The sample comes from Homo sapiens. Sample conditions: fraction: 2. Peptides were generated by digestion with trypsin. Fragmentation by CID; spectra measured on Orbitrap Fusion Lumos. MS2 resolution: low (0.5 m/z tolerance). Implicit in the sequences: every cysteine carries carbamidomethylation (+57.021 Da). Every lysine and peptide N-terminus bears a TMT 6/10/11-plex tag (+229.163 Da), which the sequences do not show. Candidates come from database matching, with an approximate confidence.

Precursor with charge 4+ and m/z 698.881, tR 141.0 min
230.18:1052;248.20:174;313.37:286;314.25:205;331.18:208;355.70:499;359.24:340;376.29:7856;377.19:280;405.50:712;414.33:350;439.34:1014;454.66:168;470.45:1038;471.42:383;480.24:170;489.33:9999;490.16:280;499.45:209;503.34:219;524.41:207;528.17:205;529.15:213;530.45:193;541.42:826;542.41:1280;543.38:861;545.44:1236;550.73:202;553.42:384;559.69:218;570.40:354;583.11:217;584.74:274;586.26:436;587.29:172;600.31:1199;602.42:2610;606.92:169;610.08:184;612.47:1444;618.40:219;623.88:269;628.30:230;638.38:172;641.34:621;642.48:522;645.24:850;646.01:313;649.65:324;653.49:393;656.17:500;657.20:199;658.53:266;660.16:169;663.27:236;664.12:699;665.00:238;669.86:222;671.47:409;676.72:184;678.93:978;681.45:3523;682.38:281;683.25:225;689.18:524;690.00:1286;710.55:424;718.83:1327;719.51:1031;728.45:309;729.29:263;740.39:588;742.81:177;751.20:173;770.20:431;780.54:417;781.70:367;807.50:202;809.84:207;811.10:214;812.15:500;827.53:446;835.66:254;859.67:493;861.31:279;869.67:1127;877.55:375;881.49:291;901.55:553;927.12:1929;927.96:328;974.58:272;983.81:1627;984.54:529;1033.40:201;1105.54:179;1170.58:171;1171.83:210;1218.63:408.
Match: VLQASVLDDWFPLQGGQGQVHLR
Reliability: near certain, 99%
Other contenders: nothing close
Mods: only the fixed ones
Molecular formula: C124[13C]4H199N34[15N]O35
Protein's organism: Homo sapiens
Order not fixed by the main ion series: V1-Q3, D9-W10, P12-Q19, V20-R23
Ion assignments: y4 (524.41); y12++ (645.24); y13++ +F (718.83); y15++ +DW (869.67); y16++ +D (927.12); y17++ +L (983.81); b3 +VLQ (570.40); b4 +A (641.34); b5 +S (728.45); b6 +V (827.53); b10++ (678.93); y16-H2O+++ (612.47); a3 (542.41)